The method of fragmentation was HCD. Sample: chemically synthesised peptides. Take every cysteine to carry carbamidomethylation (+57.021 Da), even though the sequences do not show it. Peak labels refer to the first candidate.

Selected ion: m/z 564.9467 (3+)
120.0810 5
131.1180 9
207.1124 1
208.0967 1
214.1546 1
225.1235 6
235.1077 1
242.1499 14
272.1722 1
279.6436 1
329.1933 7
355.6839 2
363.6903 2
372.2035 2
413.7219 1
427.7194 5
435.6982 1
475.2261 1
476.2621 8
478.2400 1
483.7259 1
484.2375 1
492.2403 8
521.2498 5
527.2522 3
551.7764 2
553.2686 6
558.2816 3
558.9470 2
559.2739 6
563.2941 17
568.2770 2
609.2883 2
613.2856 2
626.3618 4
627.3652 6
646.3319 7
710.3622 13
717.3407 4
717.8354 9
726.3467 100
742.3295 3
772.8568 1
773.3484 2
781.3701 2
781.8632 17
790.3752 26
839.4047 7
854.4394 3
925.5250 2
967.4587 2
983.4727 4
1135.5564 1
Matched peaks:
- 272.1722: y2 +PR
- 329.1933: y3 +G
- 476.2621: y4 +F
- 563.2941: y5 +S
- 710.3622: y6 +F
- 355.6839: y6++
- 839.4047: y7 +E
- 967.4587: y8 +Q
- 484.2375: y8++
- 1135.5564: y10 +PA
- 568.2770: y10++
- 646.3319: y11++ +R
- 726.3467: y12++ +C
- 790.3752: y13++ +Q
- 527.2522: y13+++
- 242.1499: b2 +LQ
- 558.2816: b4 +CR
- 279.6436: b4++
- 363.6903: b6++ +PA
- 427.7194: b7++ +Q
- 983.4727: b8 +E
- 492.2403: b8++
- 609.2883: b10++ +FS
- 475.2261: y8-H2O++
- 717.3407: y12-H2O++
- 717.8354: y12-NH3++
- 781.3701: y13-H2O++
- 781.8632: y13-NH3++
- 225.1235: b2-NH3
- 483.7259: b8-NH3++
- 214.1546: a2
- 558.9470: precursor-H2O+++
- 559.2739: precursor-NH3+++
- 207.1124: FS-CO internal
- 235.1077: FS internal
- 120.0810: imm(F)
Ranked matches: {"LQCRPAQEFSFGPR": "high, 99%"}
Cleavages seen: 11 of 13
Neutral mass: 1691.818 Da